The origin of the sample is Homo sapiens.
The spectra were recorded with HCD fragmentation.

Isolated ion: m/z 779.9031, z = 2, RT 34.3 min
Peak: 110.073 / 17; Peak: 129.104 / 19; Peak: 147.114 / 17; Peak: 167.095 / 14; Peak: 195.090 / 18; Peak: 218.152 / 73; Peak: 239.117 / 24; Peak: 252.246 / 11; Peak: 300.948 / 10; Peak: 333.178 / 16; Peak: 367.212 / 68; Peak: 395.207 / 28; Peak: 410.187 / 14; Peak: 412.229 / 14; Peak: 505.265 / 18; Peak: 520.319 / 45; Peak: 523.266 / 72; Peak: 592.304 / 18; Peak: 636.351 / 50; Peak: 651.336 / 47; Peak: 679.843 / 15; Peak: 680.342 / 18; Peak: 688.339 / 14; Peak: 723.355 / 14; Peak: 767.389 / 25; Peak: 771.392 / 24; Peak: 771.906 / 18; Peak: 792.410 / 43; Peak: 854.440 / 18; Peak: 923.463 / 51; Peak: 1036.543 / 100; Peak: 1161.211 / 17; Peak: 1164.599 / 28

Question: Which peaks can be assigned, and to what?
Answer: {"110.073": "immonium H", "129.104": "y1-H2O", "147.114": "y1", "167.095": "int GH-CO", "195.090": "int GH", "218.152": "y2", "333.178": "y3", "367.212": "a4", "395.207": "b4", "505.265": "y5", "523.266": "b5", "592.304": "y6", "636.351": "b6", "651.336": "y12(2+)", "679.843": "y13(2+)", "680.342": "y13(2+) 13C", "723.355": "y14(2+)", "767.389": "b7", "771.392": "precursor-NH3(2+)", "792.410": "y8", "923.463": "y9", "1036.543": "y10", "1164.599": "y11"}

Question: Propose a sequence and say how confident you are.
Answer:
1) ISGHQLMSLSTADAK, probability 99%

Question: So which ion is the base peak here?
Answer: Peak at m/z 1036.543, assigned y10: the last 10 residues (LMSLSTADAK), charge 1+.

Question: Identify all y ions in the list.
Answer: y1, y2, y3, y5, y6, y8, y9, y10, y11, y12, y13 and y14.

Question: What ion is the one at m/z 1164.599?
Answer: m/z 1164.599 is identified as y11, representing the last 11 residues (QLMSLSTADAK), charge 1+.

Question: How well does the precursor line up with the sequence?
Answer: Theory gives m/z 779.8983; the error is then +6.1 ppm.